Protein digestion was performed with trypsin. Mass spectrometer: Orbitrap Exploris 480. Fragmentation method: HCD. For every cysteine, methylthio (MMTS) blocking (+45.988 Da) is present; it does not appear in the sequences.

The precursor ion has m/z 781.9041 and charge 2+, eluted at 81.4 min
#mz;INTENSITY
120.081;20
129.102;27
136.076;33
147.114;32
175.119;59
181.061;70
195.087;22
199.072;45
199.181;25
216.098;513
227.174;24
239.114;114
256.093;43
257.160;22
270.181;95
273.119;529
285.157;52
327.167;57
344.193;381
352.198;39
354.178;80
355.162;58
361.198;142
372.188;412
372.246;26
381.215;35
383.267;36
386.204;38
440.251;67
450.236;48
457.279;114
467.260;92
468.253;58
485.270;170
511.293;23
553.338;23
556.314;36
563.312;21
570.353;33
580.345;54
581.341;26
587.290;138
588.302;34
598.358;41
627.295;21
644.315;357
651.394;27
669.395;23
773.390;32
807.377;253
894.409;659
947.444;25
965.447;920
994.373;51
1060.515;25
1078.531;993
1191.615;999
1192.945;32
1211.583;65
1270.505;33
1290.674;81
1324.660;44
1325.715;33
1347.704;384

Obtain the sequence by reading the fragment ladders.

Since the precursor at m/z 781.9041 has charge 2+, its neutral mass is 1561.794 Da.

In the y series, reading runs from the C-terminus and begins at water plus a proton (19.018):
y1 175.119: +156.101 = R
y2 361.198: +186.079 = W
y4 587.290: +226.092 = possibly E + P (order not shown)
y5 644.315: +57.025 = G
y6 807.377: +163.062 = Y
y7 894.409: +87.032 = S
y8 965.447: +71.038 = A
y9 1078.531: +113.084 = L/I
y10 1191.615: +113.084 = L/I
y11 1290.674: +99.059 = V
y12 1347.704: +57.030 = G
Step from the final y ion to the whole peptide (MH+): 215.10 = possibly N + T, or Q + S (order not shown)

Reading the b ions from the N-terminus, with a proton (1.007) as the start:
b2 216.098: +215.091 = possibly N + T, or Q + S (order not shown)
b3 273.119: +57.021 = G
b4 372.188: +99.069 = V
b5 485.270: +113.082 = L/I
b6 598.358: +113.088 = L/I
b7 669.395: +71.037 = A

Combined: <215.091>GVLLASYG<226.092>WR. These steps give only the mass of each gap. I and L are not distinguished.

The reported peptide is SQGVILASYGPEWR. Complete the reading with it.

The gap of 215.091 is SQ, calculated 215.091.
The gap of 226.092 is PE, calculated 226.095.
The whole peptide comes to 1561.789 Da, against 1561.794 measured.

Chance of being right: 0.99
Explained peaks: y1 175.12, y2 361.20, y4 587.29, y5 644.32, y6 807.38, y7 894.41, y8 965.45, y9 1078.53, y10 1191.62, y11 1290.67, y12 1347.70, b2 216.10, b3 273.12, b4 372.19, b5 485.27, b6 598.36, b7 669.40, y5-NH3 627.30, y8-H2O 947.44, y9-H2O 1060.52, b2-NH3 199.07, b3-NH3 256.09, b4-H2O 354.18, b4-NH3 355.16, b5-H2O 467.26, b6-H2O 580.35, a4 344.19, a5 457.28, prec-NH3^2 773.39, int. IL-CO 199.18, int. IL 227.17, int. GVI 270.18, int. QGV 285.16, int. GVIL 383.27, imm. Y 136.08